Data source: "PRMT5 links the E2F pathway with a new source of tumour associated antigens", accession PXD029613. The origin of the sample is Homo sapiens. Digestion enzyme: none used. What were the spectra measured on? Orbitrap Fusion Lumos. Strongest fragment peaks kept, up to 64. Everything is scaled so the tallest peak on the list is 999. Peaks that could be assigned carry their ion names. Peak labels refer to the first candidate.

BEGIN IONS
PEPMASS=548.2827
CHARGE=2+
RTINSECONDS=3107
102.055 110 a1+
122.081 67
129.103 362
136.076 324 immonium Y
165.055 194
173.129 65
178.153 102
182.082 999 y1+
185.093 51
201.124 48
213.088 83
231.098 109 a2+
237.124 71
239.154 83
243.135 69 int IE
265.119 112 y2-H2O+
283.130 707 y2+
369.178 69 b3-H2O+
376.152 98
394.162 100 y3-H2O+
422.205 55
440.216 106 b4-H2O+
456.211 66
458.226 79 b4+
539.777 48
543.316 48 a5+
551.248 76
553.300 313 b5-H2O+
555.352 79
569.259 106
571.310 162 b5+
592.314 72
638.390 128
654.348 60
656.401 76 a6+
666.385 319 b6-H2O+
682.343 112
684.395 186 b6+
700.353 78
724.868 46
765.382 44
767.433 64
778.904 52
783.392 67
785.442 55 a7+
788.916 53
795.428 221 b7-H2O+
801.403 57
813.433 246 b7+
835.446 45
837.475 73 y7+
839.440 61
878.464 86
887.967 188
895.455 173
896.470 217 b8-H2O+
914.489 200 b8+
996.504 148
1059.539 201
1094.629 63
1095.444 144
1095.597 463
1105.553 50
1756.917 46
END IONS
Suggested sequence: EEKALIETY 0.99
Modified residues: none
Mass error: +1.2 ppm
Cleavages seen: 6 of 8
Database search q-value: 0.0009
Protein match: Outer kinetochore KNL1 complex subunit KNL1 (KNL1, Q8NG31)
Position in protein: 1760-1768